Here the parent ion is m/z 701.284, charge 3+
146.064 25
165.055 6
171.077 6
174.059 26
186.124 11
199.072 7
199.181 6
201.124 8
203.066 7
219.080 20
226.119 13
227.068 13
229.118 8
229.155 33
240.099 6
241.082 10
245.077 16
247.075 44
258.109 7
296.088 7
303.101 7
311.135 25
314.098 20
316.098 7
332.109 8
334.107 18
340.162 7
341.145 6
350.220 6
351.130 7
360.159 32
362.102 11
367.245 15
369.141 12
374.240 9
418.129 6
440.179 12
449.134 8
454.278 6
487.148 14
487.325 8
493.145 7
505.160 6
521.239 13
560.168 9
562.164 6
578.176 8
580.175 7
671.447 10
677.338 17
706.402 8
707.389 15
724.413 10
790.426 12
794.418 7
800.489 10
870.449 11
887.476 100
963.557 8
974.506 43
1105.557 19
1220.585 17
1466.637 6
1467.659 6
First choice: [+42.0106]-MEDSMDMDMSPLRPQNY
Confidence in the match: secure
Calculated monoisotopic mass: 2100.8261 Da
Explained intensity: 50%
Protein match: Nucleophosmin (NPM1, P06748)
Position in protein: 1-17
Taxon: Homo sapiens
Residues the ladder does not order: D6-M7, P14-Y17
Ions assigned: a1 = 146.064 | b1 = 174.059 | b2 = 303.101 | internal EDS-H2O = 314.098 | internal DSM-H2O = 316.098 | internal EDS = 332.109 | internal DSM = 334.107 | internal PQN = 340.162 | internal DMD = 362.102 | internal PLR = 367.245 | b3 = 418.129 | internal DSMD = 449.134 | internal SPLR = 454.278 | b4-H2O = 487.148 | internal MDMD = 493.145 | b4 = 505.160 | y4 = 521.239 | y5 = 677.338 | internal PLRPQN = 706.402 | y6 = 790.426 | y7-NH3 = 870.449 | y7 = 887.476 | y8 = 974.506 | y9 = 1105.557 | y10 = 1220.585 | y12 = 1466.637

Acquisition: The biological source of the sample is Homo sapiens. Fragmentation was done with HCD.